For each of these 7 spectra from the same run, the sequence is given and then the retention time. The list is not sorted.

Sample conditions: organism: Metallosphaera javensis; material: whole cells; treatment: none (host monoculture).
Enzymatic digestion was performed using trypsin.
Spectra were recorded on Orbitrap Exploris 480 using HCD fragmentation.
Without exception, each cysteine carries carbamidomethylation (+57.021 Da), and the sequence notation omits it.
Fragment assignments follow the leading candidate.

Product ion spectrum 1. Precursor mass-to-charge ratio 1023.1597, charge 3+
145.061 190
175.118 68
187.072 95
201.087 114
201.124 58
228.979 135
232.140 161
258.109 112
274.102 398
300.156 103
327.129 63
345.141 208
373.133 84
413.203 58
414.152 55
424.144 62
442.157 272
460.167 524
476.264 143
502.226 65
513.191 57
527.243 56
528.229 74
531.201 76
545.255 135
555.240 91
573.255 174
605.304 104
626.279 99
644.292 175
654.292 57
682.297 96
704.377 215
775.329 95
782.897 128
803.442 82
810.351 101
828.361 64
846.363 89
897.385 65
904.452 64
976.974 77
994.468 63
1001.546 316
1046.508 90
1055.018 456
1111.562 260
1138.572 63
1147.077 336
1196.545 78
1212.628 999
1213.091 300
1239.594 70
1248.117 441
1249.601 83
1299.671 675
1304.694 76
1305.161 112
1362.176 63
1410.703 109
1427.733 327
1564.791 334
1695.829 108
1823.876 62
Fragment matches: y1 = 175.118 | y2 = 232.140 | y4 = 476.264 | y5 = 605.304 | y6 = 704.377 | y7 = 803.442 | y9 = 1001.546 | y11 = 1212.628 | y12 = 1299.671 | y13 = 1427.733 | y14 = 1564.791 | y14++ = 782.897 | y15 = 1695.829 | y16 = 1823.876 | y17++ = 976.974 | y19++ = 1055.018 | y20++ = 1111.562 | y21++ = 1147.077 | y23++ = 1248.117 | y25++ = 1362.176 | b2 = 145.061 | b3 = 274.102 | b4 = 345.141 | b5 = 460.167 | b6 = 573.255 | b7 = 644.292 | b8 = 775.329 | b9 = 846.363 | y13-NH3 = 1410.703 | y19-NH3++ = 1046.508 | y21-NH3++ = 1138.572 | y23-NH3++ = 1239.594 | b4-H2O = 327.129 | b5-H2O = 442.157 | b6-H2O = 555.240 | b7-H2O = 626.279 | b9-H2O = 828.361 | a6 = 545.255 | internal GE = 187.072 | internal EA = 201.087 | internal TV = 201.124 | internal EQ = 258.109 | internal ADI = 300.156 | internal GEAD = 373.133
Suggested sequence: SGEADIAMAIGVEQMHQSPNPTVVEMIGR
Confidence: 99%
RT: 70.9 min

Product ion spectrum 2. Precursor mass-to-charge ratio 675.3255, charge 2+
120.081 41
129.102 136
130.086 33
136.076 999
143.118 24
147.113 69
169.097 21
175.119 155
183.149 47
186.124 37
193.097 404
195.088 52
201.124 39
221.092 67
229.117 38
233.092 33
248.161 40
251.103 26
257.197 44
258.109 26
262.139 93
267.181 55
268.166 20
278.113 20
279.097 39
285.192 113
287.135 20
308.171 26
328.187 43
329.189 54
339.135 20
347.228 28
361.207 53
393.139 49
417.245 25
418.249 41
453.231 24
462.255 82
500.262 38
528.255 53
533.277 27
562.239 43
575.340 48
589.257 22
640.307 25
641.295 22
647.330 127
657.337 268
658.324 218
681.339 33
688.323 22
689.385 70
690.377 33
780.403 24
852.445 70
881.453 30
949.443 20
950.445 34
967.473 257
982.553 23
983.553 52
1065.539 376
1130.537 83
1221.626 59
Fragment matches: y1 = 147.113 | y2 = 262.139 | y3 = 361.207 | y4 = 462.255 | y5 = 575.340 | y6 = 689.385 | y7 = 852.445 | b2 = 221.092 | y1-H2O = 129.102 | y1-NH3 = 130.086 | a2 = 193.097 | immonium Y = 136.076
Suggested sequence: GYYNYNLTVDK
Confidence: 99%
RT: 43.9 min

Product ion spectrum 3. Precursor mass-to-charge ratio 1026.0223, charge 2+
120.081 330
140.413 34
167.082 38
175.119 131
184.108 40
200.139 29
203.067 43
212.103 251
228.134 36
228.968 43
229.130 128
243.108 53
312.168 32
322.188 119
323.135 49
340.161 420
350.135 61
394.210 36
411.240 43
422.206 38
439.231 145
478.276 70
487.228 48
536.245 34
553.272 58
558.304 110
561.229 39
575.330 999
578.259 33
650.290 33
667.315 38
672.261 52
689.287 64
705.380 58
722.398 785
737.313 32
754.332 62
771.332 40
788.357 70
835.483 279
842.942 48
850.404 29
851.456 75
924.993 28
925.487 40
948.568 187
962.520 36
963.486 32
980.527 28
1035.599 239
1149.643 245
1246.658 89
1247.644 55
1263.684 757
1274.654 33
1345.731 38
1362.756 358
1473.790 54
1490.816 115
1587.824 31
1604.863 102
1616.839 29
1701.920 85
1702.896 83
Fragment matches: y1 = 175.119 | y2 = 322.188 | y4 = 478.276 | y5 = 575.330 | y6 = 722.398 | y7 = 835.483 | y8 = 948.568 | y9 = 1035.599 | y10 = 1149.643 | y11 = 1263.684 | y12 = 1362.756 | y13 = 1490.816 | y14 = 1604.863 | y15 = 1701.920 | y15++ = 851.456 | y16++ = 924.993 | b2 = 203.067 | b3 = 350.135 | b5 = 561.229 | b6 = 689.287 | b7 = 788.357 | y5-NH3 = 558.304 | y11-NH3 = 1246.658 | y12-NH3 = 1345.731 | y13-NH3 = 1473.790 | y14-NH3 = 1587.824 | y15-NH3++ = 842.942 | b6-NH3 = 672.261 | b7-NH3 = 771.332 | internal PN-CO = 184.108 | internal QV-CO = 200.139 | internal PN = 212.103 | internal QV = 228.134 | internal NQ = 243.108 | internal PNQ = 340.161 | internal PNQV = 439.231 | internal FPNQ = 487.228 | internal PNQVN = 553.272 | internal PNQVNN = 667.315 | immonium F = 120.081 | y16++ iso1 = 925.487
Suggested sequence: SDFPNQVNNSLIFPGVFR
Confidence: 99%
RT: 74.2 min

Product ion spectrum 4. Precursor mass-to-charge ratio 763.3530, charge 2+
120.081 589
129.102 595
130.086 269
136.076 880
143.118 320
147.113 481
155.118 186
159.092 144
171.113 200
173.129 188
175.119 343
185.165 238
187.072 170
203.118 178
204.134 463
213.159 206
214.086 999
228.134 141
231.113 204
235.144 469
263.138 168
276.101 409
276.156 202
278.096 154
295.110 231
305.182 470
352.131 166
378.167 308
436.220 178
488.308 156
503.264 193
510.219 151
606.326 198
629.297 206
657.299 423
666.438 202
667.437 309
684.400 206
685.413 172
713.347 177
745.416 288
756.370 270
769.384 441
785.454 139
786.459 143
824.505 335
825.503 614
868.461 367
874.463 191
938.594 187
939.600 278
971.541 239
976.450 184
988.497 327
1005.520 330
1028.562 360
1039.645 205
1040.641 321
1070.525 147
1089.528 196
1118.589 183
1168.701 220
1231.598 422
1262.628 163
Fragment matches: y1 = 147.113 | y2 = 276.156 | y4 = 488.308 | y7 = 745.416 | y8 = 874.463 | y9 = 988.497 | y11 = 1231.598 | b2 = 295.110 | b3 = 352.131 | y1-H2O = 129.102 | y1-NH3 = 130.086 | b2-CH4SO = 231.113 | immonium F = 120.081 | immonium W = 159.092
Suggested sequence: FM[Oxidation]GWNEAADLVEK
Confidence: 99%
RT: 55.2 min

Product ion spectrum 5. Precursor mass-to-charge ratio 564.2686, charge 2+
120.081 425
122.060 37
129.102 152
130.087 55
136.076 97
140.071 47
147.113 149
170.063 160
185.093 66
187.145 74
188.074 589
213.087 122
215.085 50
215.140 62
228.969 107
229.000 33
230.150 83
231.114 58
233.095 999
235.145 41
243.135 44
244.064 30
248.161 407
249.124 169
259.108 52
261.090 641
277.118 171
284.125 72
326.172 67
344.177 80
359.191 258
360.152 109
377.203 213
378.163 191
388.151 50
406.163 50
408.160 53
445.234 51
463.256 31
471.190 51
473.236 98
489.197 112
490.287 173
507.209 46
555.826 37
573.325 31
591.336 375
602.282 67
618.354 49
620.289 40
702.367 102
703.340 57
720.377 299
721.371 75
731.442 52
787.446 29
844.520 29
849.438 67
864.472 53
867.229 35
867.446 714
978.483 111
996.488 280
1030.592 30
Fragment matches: y1 = 147.113 | y2 = 248.161 | y3 = 377.203 | y4 = 490.287 | y5 = 591.336 | y6 = 720.377 | y7 = 867.446 | y8 = 996.488 | b2 = 261.090 | b3 = 408.160 | y1-H2O = 129.102 | y1-NH3 = 130.087 | y2-H2O = 230.150 | y3-H2O = 359.191 | y5-H2O = 573.325 | y6-H2O = 702.367 | y7-H2O = 849.438 | y8-H2O = 978.483 | a2 = 233.095 | internal TI-CO = 187.145 | internal TI = 215.140 | internal IE = 243.135 | internal EF-CO = 249.124 | internal EF-H2O = 259.108 | internal EF = 277.118 | internal EFE-H2O = 388.151 | internal EFE = 406.163 | internal EFET = 507.209 | immonium F = 120.081
Suggested sequence: MEFETIETK
Confidence: 99%
RT: 38.1 min

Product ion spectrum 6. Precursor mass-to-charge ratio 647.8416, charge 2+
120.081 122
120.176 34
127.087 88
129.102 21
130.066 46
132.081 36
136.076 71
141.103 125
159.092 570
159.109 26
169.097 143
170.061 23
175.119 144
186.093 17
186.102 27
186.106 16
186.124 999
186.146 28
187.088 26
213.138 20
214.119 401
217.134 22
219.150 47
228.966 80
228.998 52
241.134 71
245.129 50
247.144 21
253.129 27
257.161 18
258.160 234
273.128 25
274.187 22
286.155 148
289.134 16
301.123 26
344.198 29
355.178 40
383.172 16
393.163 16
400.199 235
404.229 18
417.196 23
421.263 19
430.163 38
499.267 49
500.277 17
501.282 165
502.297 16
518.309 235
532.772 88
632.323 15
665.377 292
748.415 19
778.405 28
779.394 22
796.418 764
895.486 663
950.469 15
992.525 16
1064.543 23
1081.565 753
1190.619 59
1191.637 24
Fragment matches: y1 = 175.119 | y2 = 274.187 | y4 = 518.309 | y5 = 665.377 | y6 = 796.418 | y7 = 895.486 | y8 = 1081.565 | b2 = 214.119 | b3 = 400.199 | b4 = 499.267 | y2-NH3 = 257.161 | y3-NH3 = 404.229 | y4-NH3 = 501.282 | y6-NH3 = 779.394 | y8-NH3 = 1064.543 | y8-NH3++ = 532.772 | b3-NH3 = 383.172 | a2 = 186.124 | internal FP-CO = 217.134 | internal FV-CO = 219.150 | internal FP = 245.129 | internal FV = 247.144 | internal VW-CO = 258.160 | internal VW = 286.155 | internal PFV = 344.198 | internal WVM = 417.196 | immonium F = 120.081 | immonium W = 159.092
Suggested sequence: NVWVMFPFVR
Confidence: 99%
RT: 75.4 min

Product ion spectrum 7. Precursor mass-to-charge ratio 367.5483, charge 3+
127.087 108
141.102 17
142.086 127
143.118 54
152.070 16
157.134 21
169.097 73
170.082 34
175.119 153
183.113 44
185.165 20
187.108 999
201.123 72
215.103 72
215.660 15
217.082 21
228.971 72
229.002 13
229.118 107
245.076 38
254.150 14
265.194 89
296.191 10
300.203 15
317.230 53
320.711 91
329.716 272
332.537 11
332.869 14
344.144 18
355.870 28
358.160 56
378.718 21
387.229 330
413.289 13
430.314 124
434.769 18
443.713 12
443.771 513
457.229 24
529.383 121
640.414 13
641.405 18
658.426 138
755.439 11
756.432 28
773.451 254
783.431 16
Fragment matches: y1 = 175.119 | y4 = 529.383 | y4++ = 265.194 | y5 = 658.426 | y5++ = 329.716 | y6 = 773.451 | y6++ = 387.229 | b2 = 229.118 | y5-H2O = 640.414 | y5-H2O++ = 320.711 | y6-H2O = 755.439 | y6-NH3 = 756.432 | y6-NH3++ = 378.718 | a2 = 201.123 | internal VDE = 344.144 | internal DEI = 358.160 | internal LVDE = 457.229
Suggested sequence: DLVDEIIKR
Confidence: 99%
RT: 45.9 min